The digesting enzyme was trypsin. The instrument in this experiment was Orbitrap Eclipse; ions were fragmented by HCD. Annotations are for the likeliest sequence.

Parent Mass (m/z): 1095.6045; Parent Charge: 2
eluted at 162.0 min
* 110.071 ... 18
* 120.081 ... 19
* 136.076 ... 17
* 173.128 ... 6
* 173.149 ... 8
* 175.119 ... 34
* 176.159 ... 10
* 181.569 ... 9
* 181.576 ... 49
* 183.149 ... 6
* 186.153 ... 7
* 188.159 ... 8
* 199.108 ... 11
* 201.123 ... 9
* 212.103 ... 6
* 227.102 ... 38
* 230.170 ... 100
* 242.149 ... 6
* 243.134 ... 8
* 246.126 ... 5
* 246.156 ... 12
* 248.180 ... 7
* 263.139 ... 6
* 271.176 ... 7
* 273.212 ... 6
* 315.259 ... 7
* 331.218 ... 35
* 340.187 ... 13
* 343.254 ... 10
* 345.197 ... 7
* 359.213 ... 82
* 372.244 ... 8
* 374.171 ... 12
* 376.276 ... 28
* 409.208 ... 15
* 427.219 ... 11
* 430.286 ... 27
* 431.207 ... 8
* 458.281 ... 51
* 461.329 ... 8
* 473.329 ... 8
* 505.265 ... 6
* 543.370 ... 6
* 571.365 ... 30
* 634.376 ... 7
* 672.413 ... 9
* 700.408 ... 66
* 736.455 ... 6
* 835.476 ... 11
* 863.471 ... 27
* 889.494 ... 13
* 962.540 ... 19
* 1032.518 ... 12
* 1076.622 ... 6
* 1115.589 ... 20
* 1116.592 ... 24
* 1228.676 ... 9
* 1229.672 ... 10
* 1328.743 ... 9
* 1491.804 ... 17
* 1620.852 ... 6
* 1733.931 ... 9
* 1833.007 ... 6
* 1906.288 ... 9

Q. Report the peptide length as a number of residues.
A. The peptide is 16 residues long.

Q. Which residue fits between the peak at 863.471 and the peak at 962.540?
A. Here the gap is 99.069, a match for valine (V) with its residue mass of 99.068.

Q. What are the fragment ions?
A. 175.119 y1 | 889.494 y7 | 1115.589 y9 | 1228.676 y10 | 359.213 b1 | 458.281 b2 | 571.365 b3 | 700.408 b4 | 863.471 b5 | 962.540 b6 | 271.176 y2-NH3 | 431.207 y3-NH3 | 331.218 a1 | 430.286 a2 | 543.370 a3 | 672.413 a4 | 835.476 a5 | 173.128 internal-LS-CO | 199.108 internal-PE-CO | 201.123 internal-LS | 227.102 internal-PE | 242.149 internal-IQ | 243.134 internal-LE | 263.139 internal-YV | 340.187 internal-IPE | 427.219 internal-PELS | 505.265 internal-VLEY | 136.076 Y immonium | 230.170 intact tag | 1116.592 y9 M+1 | 1229.672 y10 M+1

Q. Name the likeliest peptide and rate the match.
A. (+229.16)-EVLEYVIPELSIQC(+57.02)LR [99%]

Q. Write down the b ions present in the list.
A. b1, b2, b3, b4, b5 and b6.